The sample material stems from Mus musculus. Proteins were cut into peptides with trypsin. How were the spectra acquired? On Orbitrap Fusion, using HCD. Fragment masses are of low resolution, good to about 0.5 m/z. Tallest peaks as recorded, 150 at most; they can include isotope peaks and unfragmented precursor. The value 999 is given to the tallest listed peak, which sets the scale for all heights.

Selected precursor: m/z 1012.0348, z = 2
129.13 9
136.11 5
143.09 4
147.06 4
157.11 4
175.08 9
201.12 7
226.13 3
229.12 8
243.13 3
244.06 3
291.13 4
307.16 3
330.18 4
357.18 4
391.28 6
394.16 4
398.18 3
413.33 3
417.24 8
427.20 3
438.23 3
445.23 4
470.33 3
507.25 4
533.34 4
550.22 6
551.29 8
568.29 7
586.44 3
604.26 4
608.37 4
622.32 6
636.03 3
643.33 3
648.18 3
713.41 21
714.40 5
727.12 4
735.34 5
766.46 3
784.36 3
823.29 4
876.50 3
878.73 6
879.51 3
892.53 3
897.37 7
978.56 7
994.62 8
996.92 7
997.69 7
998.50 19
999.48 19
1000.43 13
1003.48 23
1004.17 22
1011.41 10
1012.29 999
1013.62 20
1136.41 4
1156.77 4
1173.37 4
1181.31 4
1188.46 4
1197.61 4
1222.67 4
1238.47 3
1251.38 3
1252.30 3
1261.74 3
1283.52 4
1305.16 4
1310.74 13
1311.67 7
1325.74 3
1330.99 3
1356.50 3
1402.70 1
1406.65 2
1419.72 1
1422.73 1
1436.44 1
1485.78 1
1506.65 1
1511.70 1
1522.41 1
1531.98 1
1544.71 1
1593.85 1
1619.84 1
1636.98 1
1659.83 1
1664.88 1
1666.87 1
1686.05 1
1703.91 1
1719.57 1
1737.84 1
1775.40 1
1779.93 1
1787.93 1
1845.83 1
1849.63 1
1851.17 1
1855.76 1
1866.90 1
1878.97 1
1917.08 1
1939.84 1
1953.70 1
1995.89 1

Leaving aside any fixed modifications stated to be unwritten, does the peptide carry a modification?
No modifications to list.

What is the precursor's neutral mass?
Evaluating 2 × (m/z − 1.00728) gives 2022.055 Da.

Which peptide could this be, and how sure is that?
#1 RLSPGSDIYVTVSSMALAR | very strong, 98%

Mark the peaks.
129.13	a1
136.11	immonium Y
157.11	y1-H2O
175.08	y1
229.12	y2-NH3
357.18	b3
413.33	y4-NH3
648.18	y6
713.41	b7
714.40	b7 M+1
735.34	y7
1003.48	prec-H2O++
1197.61	y11
1310.74	y12
1311.67	y12 M+1
1593.85	b15
1664.88	b16
1666.87	y16
1866.90	y18

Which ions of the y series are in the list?
y1, y6, y7, y11, y12, y16 and y18.